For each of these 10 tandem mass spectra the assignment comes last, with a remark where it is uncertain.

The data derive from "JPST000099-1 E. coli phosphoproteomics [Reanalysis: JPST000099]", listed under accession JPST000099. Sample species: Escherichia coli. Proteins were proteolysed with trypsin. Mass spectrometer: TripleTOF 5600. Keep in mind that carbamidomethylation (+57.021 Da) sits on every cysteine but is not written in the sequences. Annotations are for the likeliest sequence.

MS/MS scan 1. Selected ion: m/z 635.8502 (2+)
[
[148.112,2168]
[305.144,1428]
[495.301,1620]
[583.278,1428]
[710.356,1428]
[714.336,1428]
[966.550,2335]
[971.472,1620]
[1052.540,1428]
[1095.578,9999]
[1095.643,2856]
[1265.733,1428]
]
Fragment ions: none made
Candidates: no reliable match
Measured neutral mass: 1269.686 Da

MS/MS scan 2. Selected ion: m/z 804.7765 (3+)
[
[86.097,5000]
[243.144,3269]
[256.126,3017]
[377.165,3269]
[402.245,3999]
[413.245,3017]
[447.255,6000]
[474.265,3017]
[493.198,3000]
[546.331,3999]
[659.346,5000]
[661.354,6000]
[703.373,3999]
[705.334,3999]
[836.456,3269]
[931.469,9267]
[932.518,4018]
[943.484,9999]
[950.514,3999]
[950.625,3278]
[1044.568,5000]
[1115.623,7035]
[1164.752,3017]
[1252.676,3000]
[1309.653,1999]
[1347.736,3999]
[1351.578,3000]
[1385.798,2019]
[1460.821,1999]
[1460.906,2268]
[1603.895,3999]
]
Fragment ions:
402.25: y4
703.37: y7 +TAE
931.47: y9 +EV
1044.57: y10 +I
1115.62: y11 +A
447.26: b4
546.33: b5 +V
661.35: b6 +D
943.48: b9 +PQG
86.10: immonium L/I
Candidates:
1) (me2)-ATFVVDPQGIIQAIEVTAEGIGR, low
Measured neutral mass: 2411.308 Da

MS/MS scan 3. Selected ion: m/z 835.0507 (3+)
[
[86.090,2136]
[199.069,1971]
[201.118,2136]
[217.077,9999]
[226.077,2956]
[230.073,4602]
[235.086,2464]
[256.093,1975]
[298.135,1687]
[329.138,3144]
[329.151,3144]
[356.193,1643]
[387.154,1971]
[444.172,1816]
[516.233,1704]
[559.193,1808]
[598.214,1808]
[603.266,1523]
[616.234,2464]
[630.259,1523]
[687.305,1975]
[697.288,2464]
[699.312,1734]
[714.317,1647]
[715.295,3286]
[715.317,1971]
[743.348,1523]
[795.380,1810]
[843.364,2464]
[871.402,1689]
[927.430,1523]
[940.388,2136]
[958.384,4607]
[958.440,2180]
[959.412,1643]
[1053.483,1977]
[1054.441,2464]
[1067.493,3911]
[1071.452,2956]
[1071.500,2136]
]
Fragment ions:
230.07: b2 +ND
329.15: b3 +V
444.17: b4 +D
559.19: b5 +D
715.30: b7 +GV
843.36: b8 +Q
958.38: b9 +D
1071.45: b10 +I
603.27: y6-H2O
958.44: y9-H2O
598.21: b6-H2O
697.29: b7-H2O
1054.44: b10-NH3
356.19: int. IQN
387.15: int. VDDG
Candidates:
1) NDVDDGVQDIQNDVNQLADSLES, fairly high
Modified residues: none | Matched intensity: 39% | Protein's organism: Escherichia coli | Measured neutral mass: 2502.130 Da | Cleavage: one end was not made by the enzyme | Residues the ladder does not order: N1-D2, G6-V7, Q11-S23

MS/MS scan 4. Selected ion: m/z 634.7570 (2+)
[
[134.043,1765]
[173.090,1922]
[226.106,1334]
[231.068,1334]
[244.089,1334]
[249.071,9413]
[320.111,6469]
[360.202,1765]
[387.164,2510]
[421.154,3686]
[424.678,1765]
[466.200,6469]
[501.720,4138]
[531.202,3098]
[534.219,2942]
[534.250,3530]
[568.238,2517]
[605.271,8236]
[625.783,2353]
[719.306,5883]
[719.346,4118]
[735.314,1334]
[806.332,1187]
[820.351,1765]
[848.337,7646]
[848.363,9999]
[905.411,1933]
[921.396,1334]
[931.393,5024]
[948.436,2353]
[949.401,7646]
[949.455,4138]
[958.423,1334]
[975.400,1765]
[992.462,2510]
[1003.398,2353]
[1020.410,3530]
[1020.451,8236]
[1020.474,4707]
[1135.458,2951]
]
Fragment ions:
134.04: y1 +D
249.07: y2 +D
320.11: y3 +A
421.15: y4 +T
387.16: b3 +RDD
605.27: b5 +FA
719.31: b6 +N
848.36: b7 +E
424.68: b7^2+
949.40: b8 +T
1020.45: b9 +A
1135.46: b10 +D
568.24: b10^2+
931.39: b8-H2O
466.20: b8-H2O^2+
1003.40: b9-NH3
501.72: b9-H2O^2+
173.09: int. TA
Candidates:
1) RDDFANETADD, high
Modified residues: none | Matched intensity: 61% | Protein's organism: Escherichia coli | Measured neutral mass: 1267.499 Da | Cleavage: one end was not made by the enzyme | Residues the ladder does not order: R1-D3, F4-A5

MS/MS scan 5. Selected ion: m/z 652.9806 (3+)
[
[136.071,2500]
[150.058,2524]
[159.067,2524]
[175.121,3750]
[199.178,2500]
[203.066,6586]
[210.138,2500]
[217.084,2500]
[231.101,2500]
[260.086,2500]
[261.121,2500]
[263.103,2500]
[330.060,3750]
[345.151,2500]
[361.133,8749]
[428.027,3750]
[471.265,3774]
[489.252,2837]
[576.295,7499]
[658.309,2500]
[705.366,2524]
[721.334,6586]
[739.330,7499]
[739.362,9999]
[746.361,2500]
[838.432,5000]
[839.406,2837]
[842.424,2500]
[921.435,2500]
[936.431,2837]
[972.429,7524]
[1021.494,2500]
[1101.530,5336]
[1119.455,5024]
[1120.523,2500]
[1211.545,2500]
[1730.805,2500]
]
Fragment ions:
175.12: y1 +R
489.25: y3 +WQ
576.30: y4 +S
739.36: y5 +Y
838.43: y6 +V
203.07: b2 +SD
260.09: b3 +G
361.13: b4 +T
658.31: b7 +PVT
972.43: b10 +AQD
721.33: y5-H2O
1211.55: y9-NH3
839.41: b9-H2O
263.10: int. DF
Candidates:
1) SDGTPVTAQDFVYSWQR, fairly high
Modified residues: none | Matched intensity: 50% | Protein's organism: Escherichia coli | Measured neutral mass: 1955.920 Da | Cleavage: one end was not made by the enzyme | Residues the ladder does not order: S1-D2, P5-T7, A8-D10, W15-Q16

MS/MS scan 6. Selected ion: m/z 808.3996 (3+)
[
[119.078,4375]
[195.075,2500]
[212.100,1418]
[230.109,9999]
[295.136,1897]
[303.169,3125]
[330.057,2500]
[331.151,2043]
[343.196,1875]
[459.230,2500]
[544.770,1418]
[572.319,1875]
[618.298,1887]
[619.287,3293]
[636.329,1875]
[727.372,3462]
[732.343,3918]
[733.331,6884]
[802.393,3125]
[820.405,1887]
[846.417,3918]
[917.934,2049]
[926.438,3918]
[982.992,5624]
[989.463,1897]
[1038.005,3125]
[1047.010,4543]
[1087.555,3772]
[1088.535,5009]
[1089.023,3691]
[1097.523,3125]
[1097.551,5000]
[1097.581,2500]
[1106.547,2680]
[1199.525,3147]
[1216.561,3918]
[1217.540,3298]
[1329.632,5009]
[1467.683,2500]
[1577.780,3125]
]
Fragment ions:
618.30: y5
733.33: y6 +N(deam)
846.42: y7 +I
1217.54: y10 +ENQ
1467.68: y12 +HL
926.44: y15^2+ +QQQ
982.99: y16^2+ +L
1047.01: y17^2+ +Q
1097.52: y18^2+ +T
1577.78: b13
1199.53: y10-H2O
917.93: y15-NH3^2+
1038.01: y17-H2O^2+
1088.54: y18-H2O^2+
1089.02: y18-NH3^2+
212.10: b2-H2O
303.17: a3
802.39: precursor-H2O^3+
343.20: int. TQL
Candidates:
1) TQTQLQQQHLENQIN(deam)NNSQR, low
2) TQTQLQQQHLENQINNN(deam)SQR, very low
3) TQTQLQQQHLENQINN(deam)NSQR, very low
4) TQTQLQQQHLENQINNNSQ(deam)R, very low
Protein's organism: Escherichia coli | Measured neutral mass: 2422.177 Da

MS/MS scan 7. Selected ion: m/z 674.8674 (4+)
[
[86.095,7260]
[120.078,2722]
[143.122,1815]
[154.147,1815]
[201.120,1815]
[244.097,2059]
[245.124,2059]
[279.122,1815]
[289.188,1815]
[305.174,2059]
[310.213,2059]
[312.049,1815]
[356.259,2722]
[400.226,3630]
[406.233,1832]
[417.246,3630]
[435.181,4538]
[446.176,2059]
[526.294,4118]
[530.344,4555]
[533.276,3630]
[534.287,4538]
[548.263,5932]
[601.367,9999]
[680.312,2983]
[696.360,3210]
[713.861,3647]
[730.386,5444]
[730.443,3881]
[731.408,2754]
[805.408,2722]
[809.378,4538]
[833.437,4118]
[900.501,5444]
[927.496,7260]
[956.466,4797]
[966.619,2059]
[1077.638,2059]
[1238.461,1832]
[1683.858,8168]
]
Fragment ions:
289.19: y2 +NK(me2)
417.25: y3 +Q
601.37: y5 +AL
900.50: y8 +GIE
435.18: b4
548.26: b5 +I
713.86: b13^2+
1683.86: b16 +ISG
927.50: b18^2+ +IG
400.23: y3-NH3
245.12: b2-H2O
833.44: b16-H2O^2+
310.21: int. PLV
86.10: immonium L/I
120.08: immonium F
Candidates:
1) (me2)-SFGDIPLVHGMPFISGIGIEALQNK(me2), low
Measured neutral mass: 2695.440 Da

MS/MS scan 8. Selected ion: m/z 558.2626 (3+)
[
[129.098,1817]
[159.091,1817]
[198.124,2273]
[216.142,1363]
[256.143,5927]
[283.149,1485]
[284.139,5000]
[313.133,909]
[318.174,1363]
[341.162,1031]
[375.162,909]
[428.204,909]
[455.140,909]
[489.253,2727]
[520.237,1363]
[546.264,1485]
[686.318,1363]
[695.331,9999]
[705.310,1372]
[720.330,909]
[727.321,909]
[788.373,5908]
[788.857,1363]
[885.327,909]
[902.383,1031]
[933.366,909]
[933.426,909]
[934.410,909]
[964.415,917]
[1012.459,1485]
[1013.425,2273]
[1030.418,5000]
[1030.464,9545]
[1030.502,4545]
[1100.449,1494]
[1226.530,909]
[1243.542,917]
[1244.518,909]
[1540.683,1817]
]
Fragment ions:
318.17: y3 +GNK
705.31: y7
1030.46: y11
695.33: y15^2+
788.37: y16^2+ +W
284.14: b2 +PW
341.16: b3 +G
1012.46: y11-H2O
1013.43: y11-NH3
686.32: y15-H2O^2+
256.14: a2
159.09: immonium W
Candidates:
1) PWGSSKPGGNSEGNGNK, fairly high
Modified residues: none | Matched intensity: 54% | Protein's organism: Escherichia coli | Measured neutral mass: 1671.766 Da | Cleavage: one end was not made by the enzyme | Residues the ladder does not order: S4-K6, P7-N10, S11-N14, G15-K17

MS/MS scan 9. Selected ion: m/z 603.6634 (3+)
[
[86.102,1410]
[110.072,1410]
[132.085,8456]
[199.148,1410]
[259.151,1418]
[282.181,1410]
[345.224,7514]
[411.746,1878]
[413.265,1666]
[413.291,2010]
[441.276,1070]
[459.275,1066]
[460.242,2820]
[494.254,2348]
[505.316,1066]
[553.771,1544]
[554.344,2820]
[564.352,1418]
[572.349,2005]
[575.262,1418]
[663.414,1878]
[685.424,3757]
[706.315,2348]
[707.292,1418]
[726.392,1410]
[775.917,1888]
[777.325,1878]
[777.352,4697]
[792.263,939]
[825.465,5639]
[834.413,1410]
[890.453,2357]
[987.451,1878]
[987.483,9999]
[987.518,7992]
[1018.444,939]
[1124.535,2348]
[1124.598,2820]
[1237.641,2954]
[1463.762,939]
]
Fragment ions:
345.22: y3 +GLR
706.32: y6 +MDD
777.35: y7 +A
890.45: y8 +I
987.48: y9 +P
494.25: y9^2+
1124.54: y10 +H
1237.64: y11 +I
726.39: y13^2+ +TL
775.92: y14^2+ +V
825.47: y15^2+ +V
259.15: b2 +(me2)-MV
572.35: b5 +VTL
685.42: b6 +I
411.75: b7^2+ +H
553.77: y10-H2O^2+
554.34: b5-H2O
132.09: a1
282.18: int. PIA
110.07: immonium H
Candidates:
1) (me2)-MVVTLIHPIAMDDGLR, fairly high
Modified residues: dimethylation on the N-terminus | Matched intensity: 65% | Protein's organism: Escherichia coli | Measured neutral mass: 1807.968 Da | Residues the ladder does not order: T4-L5, M11-D13, G14-R16

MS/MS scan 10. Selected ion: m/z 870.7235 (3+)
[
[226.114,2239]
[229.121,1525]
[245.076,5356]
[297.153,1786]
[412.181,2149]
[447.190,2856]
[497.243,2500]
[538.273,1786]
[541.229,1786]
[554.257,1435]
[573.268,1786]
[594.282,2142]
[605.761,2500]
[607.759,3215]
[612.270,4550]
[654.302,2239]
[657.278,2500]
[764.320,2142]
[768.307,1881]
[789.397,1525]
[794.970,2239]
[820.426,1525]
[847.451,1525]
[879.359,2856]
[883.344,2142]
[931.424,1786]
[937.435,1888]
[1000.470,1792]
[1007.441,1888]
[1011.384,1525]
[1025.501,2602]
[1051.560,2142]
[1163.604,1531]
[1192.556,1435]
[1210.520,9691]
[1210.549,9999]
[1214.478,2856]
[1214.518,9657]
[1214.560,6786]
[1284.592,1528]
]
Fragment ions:
764.32: y7
879.36: y8 +D
1210.52: y11 +PAY
605.76: y11^2+
245.08: b2 +DE
541.23: b5 +APQ
612.27: b6 +A
447.19: int. PAYD
Candidates:
1) DEAPQAPW(kyn)EGTTIPAYDGWSDDGK, very low
Measured neutral mass: 2609.149 Da